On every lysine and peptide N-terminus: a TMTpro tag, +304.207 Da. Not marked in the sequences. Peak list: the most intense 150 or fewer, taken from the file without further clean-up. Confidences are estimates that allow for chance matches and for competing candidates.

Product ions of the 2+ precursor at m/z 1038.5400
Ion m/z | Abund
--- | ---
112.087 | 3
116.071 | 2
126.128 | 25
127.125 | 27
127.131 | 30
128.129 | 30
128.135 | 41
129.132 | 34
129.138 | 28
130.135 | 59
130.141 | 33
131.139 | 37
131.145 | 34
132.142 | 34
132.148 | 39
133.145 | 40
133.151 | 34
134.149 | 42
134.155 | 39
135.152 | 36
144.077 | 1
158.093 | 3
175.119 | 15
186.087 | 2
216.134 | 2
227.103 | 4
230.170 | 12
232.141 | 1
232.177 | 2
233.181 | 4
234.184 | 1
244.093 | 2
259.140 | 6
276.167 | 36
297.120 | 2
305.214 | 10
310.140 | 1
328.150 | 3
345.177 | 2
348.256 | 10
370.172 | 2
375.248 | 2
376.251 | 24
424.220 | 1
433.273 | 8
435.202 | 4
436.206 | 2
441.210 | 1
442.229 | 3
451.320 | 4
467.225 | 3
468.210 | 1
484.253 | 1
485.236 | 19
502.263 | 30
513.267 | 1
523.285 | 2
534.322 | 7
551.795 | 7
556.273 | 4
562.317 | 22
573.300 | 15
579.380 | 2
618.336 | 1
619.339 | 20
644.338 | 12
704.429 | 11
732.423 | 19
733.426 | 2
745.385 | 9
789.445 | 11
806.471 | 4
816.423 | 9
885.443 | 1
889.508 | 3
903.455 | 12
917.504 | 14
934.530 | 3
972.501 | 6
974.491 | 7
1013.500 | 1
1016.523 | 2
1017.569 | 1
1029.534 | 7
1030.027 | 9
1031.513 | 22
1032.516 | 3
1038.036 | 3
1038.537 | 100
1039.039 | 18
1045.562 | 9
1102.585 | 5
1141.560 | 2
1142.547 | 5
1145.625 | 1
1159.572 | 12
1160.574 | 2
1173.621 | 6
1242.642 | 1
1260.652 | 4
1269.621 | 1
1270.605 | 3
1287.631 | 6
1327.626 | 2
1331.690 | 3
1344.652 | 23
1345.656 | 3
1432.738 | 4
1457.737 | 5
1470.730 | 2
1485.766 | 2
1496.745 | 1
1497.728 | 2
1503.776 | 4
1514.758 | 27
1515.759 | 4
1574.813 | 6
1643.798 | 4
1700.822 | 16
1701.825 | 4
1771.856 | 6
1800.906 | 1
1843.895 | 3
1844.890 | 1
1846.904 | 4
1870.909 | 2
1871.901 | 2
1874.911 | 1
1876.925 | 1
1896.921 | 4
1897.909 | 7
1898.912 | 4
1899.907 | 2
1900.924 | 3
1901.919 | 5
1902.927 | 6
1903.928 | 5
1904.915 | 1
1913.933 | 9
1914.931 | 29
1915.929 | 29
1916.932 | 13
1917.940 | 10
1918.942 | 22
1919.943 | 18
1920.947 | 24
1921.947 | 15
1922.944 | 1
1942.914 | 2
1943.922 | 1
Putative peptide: AGEGLGQQGASATAAPETR
P(correct): 99%
Runners-up: none close
Precursor error: +4.2 ppm; Bonds covered: 17 of 18; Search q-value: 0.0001
Peak identities: immonium R-NH3 (112.087) | reporter ion (126.128) | reporter ion (127.125) | reporter ion (127.131) | reporter ion (128.129) | reporter ion (128.135) | reporter ion (129.132) | reporter ion (129.138) | reporter ion (130.135) | reporter ion (130.141) | reporter ion (131.139) | reporter ion (131.145) | reporter ion (132.142) | reporter ion (132.148) | reporter ion (133.145) | reporter ion (133.151) | reporter ion (134.149) | reporter ion (134.155) | reporter ion (135.152) | y1-NH3 (158.093) | y1 (175.119) | GQ internal (186.087) | PE internal (227.103) | GEG internal (244.093) | y2-NH3 (259.140) | y2 (276.167) | cleaved tag (305.214) | PET-H2O internal (310.140) | PET internal (328.150) | a1 (348.256) | b1 (376.251) | b2 (433.273) | y4-H2O (484.253) | y4-NH3 (485.236) | y4 (502.263) | a3 (534.322) | y5-NH3 (556.273) | b3 (562.317) | y5 (573.300) | b4 (619.339) | y6 (644.338) | a5 (704.429) | b5 (732.423) | b5 M+1 (733.426) | y7 (745.385) | b6 (789.445) | y8 (816.423) | y9-H2O (885.443) | a7 (889.508) | y9 (903.455) | b7 (917.504) | y10 (974.491) | y11-H2O (1013.500) | a8 (1017.569) | p-H2O(2+) (1029.534) | p-H2O(2+) M+1 (1030.027) | y11 (1031.513) | y11 M+1 (1032.516) | p(2+) (1038.537) | p(2+) M+1 (1039.039) | b8 (1045.562) | b9 (1102.585) | y12-H2O (1141.560) | y12-NH3 (1142.547) | a10 (1145.625) | y12 (1159.572) | y12 M+1 (1160.574) | b10 (1173.621) | b11-H2O (1242.642) | b11 (1260.652) | y13-H2O (1269.621) | y13-NH3 (1270.605) | y13 (1287.631) | y14-NH3 (1327.626) | b12 (1331.690) | y14 (1344.652) | y14 M+1 (1345.656) | b13 (1432.738) | y15 (1457.737) | b14-H2O (1485.766) | y16-H2O (1496.745) | y16-NH3 (1497.728) | b14 (1503.776) | y16 (1514.758) | y16 M+1 (1515.759) | b15 (1574.813) | y17 (1643.798) | y18 (1700.822) | y18 M+1 (1701.825) | b17 (1800.906)

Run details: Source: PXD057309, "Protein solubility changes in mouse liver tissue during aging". Species: Mus musculus. The sample: run type: fraction series; material: liver; fraction: 15. Proteins were cut into peptides with trypsin. For these measurements the instrument was Orbitrap Exploris 480 and fragmentation was done by HCD.